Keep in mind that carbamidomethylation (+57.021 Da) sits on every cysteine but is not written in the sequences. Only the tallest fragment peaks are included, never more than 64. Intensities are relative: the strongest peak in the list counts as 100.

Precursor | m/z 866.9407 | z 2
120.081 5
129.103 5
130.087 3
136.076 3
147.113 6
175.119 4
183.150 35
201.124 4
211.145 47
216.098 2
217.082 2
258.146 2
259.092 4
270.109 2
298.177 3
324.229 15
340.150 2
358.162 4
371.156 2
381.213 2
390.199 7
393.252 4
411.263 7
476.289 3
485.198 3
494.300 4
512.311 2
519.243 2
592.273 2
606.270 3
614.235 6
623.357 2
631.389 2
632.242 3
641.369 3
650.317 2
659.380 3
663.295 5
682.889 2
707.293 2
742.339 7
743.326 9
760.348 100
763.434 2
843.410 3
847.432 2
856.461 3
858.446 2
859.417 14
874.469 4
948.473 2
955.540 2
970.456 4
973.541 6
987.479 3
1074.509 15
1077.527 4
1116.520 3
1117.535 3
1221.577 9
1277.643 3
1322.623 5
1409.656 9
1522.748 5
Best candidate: PLLSTFSQVPGSENEK
Probability: 0.99
Other candidates: nothing close
Elemental formula: C76H121N19O27; Monoisotopic mass: 1731.8679 Da; Cleavages seen: 13 of 15; Source protein: THO complex subunit 1 (THOC1, Q96FV9); Position in protein: 32-47; Neutral mass: 1731.867 Da; Residues the ladder does not order: P1-L2, N14-E15
Fragment annotation:
| m/z | ion |
|---|---|
| 120.081 | immonium F |
| 129.103 | y1-18 |
| 130.087 | y1-17 |
| 147.113 | y1 |
| 183.150 | a2 |
| 201.124 | internal LS |
| 211.145 | b2 |
| 216.098 | internal SQ |
| 217.082 | internal SE |
| 258.146 | y2-18 |
| 324.229 | b3 |
| 371.156 | internal PGSE |
| 390.199 | y3 |
| 393.252 | b4-18 |
| 411.263 | b4 |
| 485.198 | internal PGSEN |
| 494.300 | b5-18 |
| 512.311 | b5 |
| 519.243 | y4 |
| 606.270 | y5 |
| 641.369 | b6-18 |
| 659.380 | b6 |
| 663.295 | y6 |
| 742.339 | y7-18 |
| 743.326 | y7-17 |
| 760.348 | y7 |
| 856.461 | b8-18 |
| 859.417 | y8 |
| 874.469 | b8 |
| 970.456 | y9-17 |
| 973.541 | b9 |
| 987.479 | y9 |
| 1074.509 | y10 |
| 1221.577 | y11 |
| 1322.623 | y12 |
| 1409.656 | y13 |
| 1522.748 | y14 |

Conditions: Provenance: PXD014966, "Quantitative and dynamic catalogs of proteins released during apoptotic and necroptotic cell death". Source species: Homo sapiens. Conditions of this sample: time: 7 h; method: label-free. Digestion: trypsin. How were the ions fragmented? By HCD.